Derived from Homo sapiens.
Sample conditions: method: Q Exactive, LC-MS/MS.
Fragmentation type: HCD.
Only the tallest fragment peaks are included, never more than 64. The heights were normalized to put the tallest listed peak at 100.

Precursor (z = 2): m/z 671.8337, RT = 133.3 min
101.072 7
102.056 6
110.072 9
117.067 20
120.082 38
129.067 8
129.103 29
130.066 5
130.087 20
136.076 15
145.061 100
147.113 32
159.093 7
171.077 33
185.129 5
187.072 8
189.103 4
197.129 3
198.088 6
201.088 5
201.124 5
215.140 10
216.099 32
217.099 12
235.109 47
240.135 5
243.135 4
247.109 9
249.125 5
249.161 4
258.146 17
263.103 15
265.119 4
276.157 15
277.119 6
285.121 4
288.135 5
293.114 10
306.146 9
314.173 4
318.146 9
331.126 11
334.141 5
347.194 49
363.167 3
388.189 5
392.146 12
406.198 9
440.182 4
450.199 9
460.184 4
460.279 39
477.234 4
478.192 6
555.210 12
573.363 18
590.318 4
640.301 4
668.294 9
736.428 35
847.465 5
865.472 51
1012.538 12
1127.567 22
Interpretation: SGAN[Deamidated]FEYIIAEK
Confidence: 99%
Other possibilities: -
Bond coverage: 10 of 11
Source protein: Enoyl-CoA hydratase, mitochondrial (ECHS1, P30084)
Location: 29-40
Protein's organism: Homo sapiens
Observed mass: 1341.653 Da
Order taken from the database: S1-G2
Annotation: 147.113 y1, 276.157 y2, 347.194 y3, 460.279 y4, 573.363 y5, 736.428 y6, 865.472 y7, 1012.538 y8, 1127.567 y9, 145.061 b2, 216.099 b3, 331.126 b4, 478.192 b5, 129.103 y1-H2O, 130.087 y1-NH3, 258.146 y2-H2O, 847.465 y7-H2O, 198.088 b3-H2O, 460.184 b5-H2O, 117.067 a2, 450.199 a5, 101.072 int GA-CO, 129.067 int GA, 185.129 int IA, 187.072 int AN[Deamidated], 201.088 int AE, 235.109 int N[Deamidated]F-CO, 249.125 int FE-CO, 263.103 int N[Deamidated]F, 265.119 int EY-CO, 277.119 int FE, 293.114 int EY, 314.173 int IAE, 334.141 int AN[Deamidated]F, 388.189 int EYI-H2O, 392.146 int N[Deamidated]FE, 406.198 int EYI, 440.182 int FEY, 555.210 int N[Deamidated]FEY, 102.056 imm E, 120.082 imm F, 136.076 imm Y